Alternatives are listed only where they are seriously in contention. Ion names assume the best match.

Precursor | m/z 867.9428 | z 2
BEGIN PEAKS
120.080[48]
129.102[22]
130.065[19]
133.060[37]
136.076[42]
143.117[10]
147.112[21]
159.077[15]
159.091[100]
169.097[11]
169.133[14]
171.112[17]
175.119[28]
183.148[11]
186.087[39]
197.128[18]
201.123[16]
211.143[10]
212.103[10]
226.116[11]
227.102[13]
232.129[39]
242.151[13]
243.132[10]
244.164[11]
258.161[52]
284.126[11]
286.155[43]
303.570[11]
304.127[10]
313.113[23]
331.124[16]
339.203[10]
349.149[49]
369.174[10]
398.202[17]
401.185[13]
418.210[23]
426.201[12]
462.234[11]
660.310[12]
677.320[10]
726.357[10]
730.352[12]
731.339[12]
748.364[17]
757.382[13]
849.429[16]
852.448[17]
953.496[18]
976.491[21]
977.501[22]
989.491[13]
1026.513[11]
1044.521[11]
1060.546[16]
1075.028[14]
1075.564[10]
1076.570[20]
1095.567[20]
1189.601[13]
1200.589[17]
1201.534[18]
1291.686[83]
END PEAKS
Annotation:
y(1): 133.060
y(2): 232.129
y(3): 418.210
b(2): 186.087
b(3): 349.149
b(4): 462.234
b(6): 677.320
b(7): 748.364
b(9): 989.491
b(10): 1060.546
y(3)-NH3: 401.185
b(6)-NH3: 660.310
b(7)-H2O: 730.352
b(7)-NH3: 731.339
b(12)-H2O: 1200.589
Y immonium: 136.076
W immonium: 159.091
Possible peptides:
* ANYLSQALQAGTVWVN | confident
PTMs: none
Molecular formula: C78H119N21O24
Theoretical neutral mass: 1733.8737 Da
Error: -1.5 ppm
Matched intensity: 35%
Backbone bonds with an ion: 10 of 15
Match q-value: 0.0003
Neutral mass: 1733.871 Da
Peptide ends: one end was not made by the enzyme
Residues the ladder does not order: A1-N2, S5-Q6, L8-Q9, G11-V13

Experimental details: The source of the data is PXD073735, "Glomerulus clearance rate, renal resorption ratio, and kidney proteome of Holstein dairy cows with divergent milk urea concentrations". The sample under study is from Bos taurus. Sample details: strain: German Holstein; material: kidney cortex and medulla; medium: total mixed ration, 15% crude protein. Enzyme used for proteolysis: trypsin. Spectra were acquired on Q Exactive HF.